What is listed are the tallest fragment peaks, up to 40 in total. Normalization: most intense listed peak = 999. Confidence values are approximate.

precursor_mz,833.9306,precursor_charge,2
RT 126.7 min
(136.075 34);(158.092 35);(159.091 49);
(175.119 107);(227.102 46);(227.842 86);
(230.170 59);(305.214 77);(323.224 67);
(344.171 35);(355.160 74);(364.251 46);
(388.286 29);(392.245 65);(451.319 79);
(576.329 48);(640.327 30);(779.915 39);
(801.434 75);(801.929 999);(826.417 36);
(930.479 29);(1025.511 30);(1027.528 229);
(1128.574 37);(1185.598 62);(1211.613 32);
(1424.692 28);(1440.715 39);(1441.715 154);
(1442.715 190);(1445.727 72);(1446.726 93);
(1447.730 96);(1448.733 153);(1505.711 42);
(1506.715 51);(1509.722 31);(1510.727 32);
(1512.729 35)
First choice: [+304.2071]-SM[+15.9949]TPEQLQAWR, probability 0.99
Elemental formula: C66[13C]7H116N18[15N]2O22S; Calculated mass: 1665.8469 Da; Precursor mass error: -0.2 ppm; Cleavages seen: 6 of 10; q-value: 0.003; Source protein: Splicing factor 3B subunit 1 (SF3B1, O75533); Peptide ends: one end was not made by the enzyme; Residues whose order the peaks leave open: Q6-W10
Annotation:
158.092	y1-NH3
159.091	imm(W)
175.119	y1
305.214	tag ion
344.171	y2-NH3
355.160	int. PEQ
364.251	a1
392.245	b1
576.329	b3-CH4SO
640.327	b3
801.434	y6
801.929	precursor-CH4SO²⁺
930.479	y7
1027.528	y8
1128.574	y9
1211.613	y10-CH4SO

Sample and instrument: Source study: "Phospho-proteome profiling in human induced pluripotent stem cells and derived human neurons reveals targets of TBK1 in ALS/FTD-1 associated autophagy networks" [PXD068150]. In terms of species, the sample is from Homo sapiens. The peptides result from digestion with trypsin. Spectra were acquired by HCD fragmentation.